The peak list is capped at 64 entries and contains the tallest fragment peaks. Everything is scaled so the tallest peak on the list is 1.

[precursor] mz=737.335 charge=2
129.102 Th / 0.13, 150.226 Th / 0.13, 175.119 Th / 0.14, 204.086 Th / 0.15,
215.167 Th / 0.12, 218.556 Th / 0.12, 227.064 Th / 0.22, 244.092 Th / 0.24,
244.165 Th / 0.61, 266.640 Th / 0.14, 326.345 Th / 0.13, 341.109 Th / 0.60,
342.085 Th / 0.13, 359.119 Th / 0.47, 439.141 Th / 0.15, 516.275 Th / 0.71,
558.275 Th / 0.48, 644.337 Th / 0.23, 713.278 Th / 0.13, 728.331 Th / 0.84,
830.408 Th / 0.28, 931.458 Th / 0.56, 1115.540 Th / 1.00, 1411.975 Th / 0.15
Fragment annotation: y10+ 1115.540, precursor-H2O++ 728.331, y5+ 516.275, y2+ 244.165, b3-H2O+ 341.109, y8+ 931.458, y10++ 558.275, b3+ 359.119, y7+ 830.408, b2+ 244.092, y6+ 644.337, b2-NH3+ 227.064, b4-NH3+ 439.141, y1-H2O+ 129.102
Likeliest peptide: QDDPSTWQGTNPK
Match confidence: 0.99
Mods: none; Share of listed intensity explained: 83%; Backbone bonds with an ion: 7 of 12; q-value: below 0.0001; Protein match: Rab GDP dissociation inhibitor (TRIADDRAFT_35792, B3RUT3); Order not fixed by the main ion series: Q1-D2, P4-S5, G9-N11, P12-K13

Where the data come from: The sample was sourced from Trichoplax sp. H2. Sample details: material: whole animals. Proteolytic enzyme: trypsin. How were the spectra acquired? On Q Exactive, using HCD.